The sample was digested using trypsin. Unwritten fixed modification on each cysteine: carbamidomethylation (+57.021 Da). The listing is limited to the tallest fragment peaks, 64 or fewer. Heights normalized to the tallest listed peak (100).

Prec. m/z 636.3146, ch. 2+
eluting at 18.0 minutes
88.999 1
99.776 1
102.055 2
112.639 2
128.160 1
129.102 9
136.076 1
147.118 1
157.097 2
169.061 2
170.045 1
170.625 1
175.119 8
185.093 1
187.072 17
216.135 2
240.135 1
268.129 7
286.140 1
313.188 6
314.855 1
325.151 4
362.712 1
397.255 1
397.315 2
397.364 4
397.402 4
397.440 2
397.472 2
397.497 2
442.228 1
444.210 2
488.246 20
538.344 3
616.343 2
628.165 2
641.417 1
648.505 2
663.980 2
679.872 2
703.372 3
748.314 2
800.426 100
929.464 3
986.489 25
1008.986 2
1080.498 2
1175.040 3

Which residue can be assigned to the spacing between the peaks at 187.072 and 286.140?
The residue mass of valine (V) is 99.068, which matches the gap of 99.068.

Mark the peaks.
a1 102.06
int. GV-CO 129.10
int. GV 157.10
b2-H2O 169.06
y1 175.12
int. PS 185.09
b2 187.07
int. SK 216.14
b3-H2O 268.13
b3 286.14
int. PSK 313.19
b4-H2O 325.15
int. EPSK 442.23
y4 488.25
y5 616.34
y6 703.37
y7 800.43
y8 929.46
y9 986.49

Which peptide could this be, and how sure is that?
EGVGEPSKPSER
Probability: 0.99

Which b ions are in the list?
b2 and b3.

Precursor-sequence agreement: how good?
m/z calculated: 636.3149. Resulting error: -0.5 ppm.

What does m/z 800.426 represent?
The m/z 800.426 peak is y7, meaning the last 7 residues (PSKPSER), charge 1+.

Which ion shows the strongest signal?
The peak at m/z 800.426 is y7: the last 7 residues (PSKPSER), charge 1+.